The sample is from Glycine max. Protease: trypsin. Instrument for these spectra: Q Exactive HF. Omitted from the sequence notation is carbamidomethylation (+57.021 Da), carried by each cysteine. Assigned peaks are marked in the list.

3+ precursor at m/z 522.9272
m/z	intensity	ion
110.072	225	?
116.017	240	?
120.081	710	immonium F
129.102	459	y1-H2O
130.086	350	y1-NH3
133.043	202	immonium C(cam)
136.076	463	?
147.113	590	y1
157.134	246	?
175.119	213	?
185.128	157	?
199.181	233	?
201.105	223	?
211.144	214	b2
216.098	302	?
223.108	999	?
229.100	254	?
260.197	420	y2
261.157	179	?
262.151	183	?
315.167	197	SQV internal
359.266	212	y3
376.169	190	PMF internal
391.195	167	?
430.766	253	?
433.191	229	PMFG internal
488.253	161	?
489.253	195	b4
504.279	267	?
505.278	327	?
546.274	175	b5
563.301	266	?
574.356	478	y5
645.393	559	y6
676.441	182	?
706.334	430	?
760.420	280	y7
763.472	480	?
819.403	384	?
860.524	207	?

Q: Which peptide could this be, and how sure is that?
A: LPMFGCTDASQVLK (confidence 0.99)

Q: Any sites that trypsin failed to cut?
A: No missed sites.